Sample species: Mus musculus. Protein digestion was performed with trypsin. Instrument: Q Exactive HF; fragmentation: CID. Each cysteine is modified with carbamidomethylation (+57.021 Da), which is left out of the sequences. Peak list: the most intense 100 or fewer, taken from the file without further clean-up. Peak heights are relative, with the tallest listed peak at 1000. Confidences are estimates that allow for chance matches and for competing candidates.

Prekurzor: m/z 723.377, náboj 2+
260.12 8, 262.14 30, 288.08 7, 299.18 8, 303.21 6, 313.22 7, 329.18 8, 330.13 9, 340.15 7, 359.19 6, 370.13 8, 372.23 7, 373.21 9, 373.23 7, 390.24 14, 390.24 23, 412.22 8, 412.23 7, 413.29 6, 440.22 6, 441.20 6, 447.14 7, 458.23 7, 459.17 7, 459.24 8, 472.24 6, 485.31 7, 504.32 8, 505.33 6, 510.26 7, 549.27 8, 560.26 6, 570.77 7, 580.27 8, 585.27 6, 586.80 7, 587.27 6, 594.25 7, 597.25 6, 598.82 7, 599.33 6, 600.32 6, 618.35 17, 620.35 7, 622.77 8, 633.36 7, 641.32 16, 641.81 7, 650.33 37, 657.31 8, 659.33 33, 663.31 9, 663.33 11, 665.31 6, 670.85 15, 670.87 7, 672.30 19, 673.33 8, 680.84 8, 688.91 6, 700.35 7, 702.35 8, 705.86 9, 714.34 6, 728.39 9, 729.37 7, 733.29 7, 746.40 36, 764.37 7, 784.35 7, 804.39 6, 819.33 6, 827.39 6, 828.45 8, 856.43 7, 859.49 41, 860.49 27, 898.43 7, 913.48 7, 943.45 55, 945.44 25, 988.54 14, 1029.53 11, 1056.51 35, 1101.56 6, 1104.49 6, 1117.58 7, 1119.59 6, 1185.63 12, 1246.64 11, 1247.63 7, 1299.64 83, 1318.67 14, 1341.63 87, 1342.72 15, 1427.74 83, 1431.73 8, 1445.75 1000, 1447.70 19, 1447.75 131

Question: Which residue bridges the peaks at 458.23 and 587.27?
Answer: Gap 129.04: glutamate (E), residue mass 129.04.

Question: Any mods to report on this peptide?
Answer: No, none to report.

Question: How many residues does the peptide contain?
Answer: Length: 12 residues.

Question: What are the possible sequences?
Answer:
* KAEEELQDIKDK (confidence 0.99)

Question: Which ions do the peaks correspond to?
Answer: y2 262.14, b3 329.18, int(AEE) 330.13, y3-H2O 372.23, y3-NH3 373.21, y3 390.24, b4-H2O 440.22, b4-NH3 441.20, b4 458.23, int(DIKD) 472.24, y4-H2O 485.31, b5 587.27, y5 618.35, b11-H2O(2+) 641.32, b11-NH3(2+) 641.81, b11(2+) 650.33, y11(2+) 659.33, b6 700.35, y6-H2O 728.39, y6-NH3 729.37, y6 746.40, y7 859.49, y7+i 860.49, b8 943.45, y8 988.54, b9 1056.51, y9 1117.58, y10 1246.64, b11 1299.64, p 1445.75

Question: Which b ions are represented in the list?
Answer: b3, b4, b5, b6, b8, b9 and b11.

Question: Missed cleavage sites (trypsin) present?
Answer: The peptide has 2, after K1 and K10.

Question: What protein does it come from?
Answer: Filamin A-interacting protein 1-like (Filip1l, Q6P6L0), residues 344 to 355.